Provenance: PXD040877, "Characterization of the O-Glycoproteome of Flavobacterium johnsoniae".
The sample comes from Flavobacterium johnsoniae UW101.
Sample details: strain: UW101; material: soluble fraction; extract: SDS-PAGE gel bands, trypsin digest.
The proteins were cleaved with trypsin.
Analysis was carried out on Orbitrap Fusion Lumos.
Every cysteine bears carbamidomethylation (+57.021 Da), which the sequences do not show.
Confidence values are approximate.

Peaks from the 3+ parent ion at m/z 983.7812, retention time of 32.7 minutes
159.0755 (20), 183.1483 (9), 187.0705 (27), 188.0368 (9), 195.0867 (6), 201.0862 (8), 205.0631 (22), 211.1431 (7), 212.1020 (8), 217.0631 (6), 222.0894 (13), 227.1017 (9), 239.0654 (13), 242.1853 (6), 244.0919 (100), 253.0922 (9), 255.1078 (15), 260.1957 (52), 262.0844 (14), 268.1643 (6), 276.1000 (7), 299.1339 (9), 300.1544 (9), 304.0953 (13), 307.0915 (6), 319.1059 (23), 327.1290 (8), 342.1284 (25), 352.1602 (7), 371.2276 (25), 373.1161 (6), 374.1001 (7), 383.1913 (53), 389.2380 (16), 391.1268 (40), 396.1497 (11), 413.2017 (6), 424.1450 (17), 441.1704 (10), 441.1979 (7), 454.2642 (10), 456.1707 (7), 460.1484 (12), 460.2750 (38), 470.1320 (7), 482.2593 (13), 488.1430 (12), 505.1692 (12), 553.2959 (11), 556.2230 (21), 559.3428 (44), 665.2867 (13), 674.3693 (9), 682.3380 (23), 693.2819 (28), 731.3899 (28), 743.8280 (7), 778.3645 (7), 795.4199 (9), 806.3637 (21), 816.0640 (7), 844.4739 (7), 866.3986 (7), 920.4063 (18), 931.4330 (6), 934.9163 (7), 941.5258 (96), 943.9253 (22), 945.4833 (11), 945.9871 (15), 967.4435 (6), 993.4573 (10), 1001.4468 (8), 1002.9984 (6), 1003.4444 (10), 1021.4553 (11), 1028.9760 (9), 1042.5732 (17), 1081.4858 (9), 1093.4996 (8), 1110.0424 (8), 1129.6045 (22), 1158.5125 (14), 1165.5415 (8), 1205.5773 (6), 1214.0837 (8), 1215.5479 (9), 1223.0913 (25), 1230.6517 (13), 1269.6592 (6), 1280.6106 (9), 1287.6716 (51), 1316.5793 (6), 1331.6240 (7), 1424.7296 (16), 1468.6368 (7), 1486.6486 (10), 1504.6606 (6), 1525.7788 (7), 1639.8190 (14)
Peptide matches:
- DAGM[Oxidation]NPEDVDHINTHGTSTPLGDVAELK (99%)
Modifications: oxidation on M4
Calculated monoisotopic mass: 2948.3458 Da
Precursor mass error: -8.1 ppm
Matched intensity: 71%
Backbone bonds with an ion: 22 of 27
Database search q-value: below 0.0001
Order not fixed by the main ion series: D1-A2, P6-E7, D8-V9, H11-I12, L27-K28
Peaks accounted for: y(2) = 260.1957, y(3) = 389.2380, y(4) = 460.2750, y(5) = 559.3428, y(6) = 674.3693, y(7) = 731.3899, y(8) = 844.4739, y(9) = 941.5258, y(10) = 1042.5732, y(11) = 1129.6045, y(12) = 1230.6517, y(13) = 1287.6716, y(14) = 1424.7296, y(15) = 1525.7788, y(16) = 1639.8190, y(18)^2 = 945.4833, y(19)^2 = 1002.9984, y(21)^2 = 1110.0424, y(23)^2 = 1223.0913, b(2) = 187.0705, b(3) = 244.0919, b(4) = 391.1268, b(5) = 505.1692, y(2)-18 = 242.1853, y(3)-18 = 371.2276, y(13)-18 = 1269.6592, y(23)-18^2 = 1214.0837, b(4)-64 = 327.1290, b(4)-18 = 373.1161, b(5)-64 = 441.1704, b(5)-17 = 488.1430, a(2) = 159.0755, PL-28 internal = 183.1483, HG internal = 195.0867, AE internal = 201.0862, GM[Oxidation] internal = 205.0631, PL internal = 211.1431, NP internal = 212.1020, PE internal = 227.1017, DH internal = 253.0922, M[Oxidation]N internal = 262.0844, PLG internal = 268.1643, AGM[Oxidation] internal = 276.1000, VAE internal = 300.1544, GM[Oxidation]N internal = 319.1059, PED internal = 342.1284, VDH internal = 352.1602, PLGD internal = 383.1913, PEDV internal = 441.1979, NPED internal = 456.1707, PLGDV internal = 482.2593, PLGDVA internal = 553.2959, PEDVD internal = 556.2230, PEDVDH internal = 693.2819, y(18)^2+i = 945.9871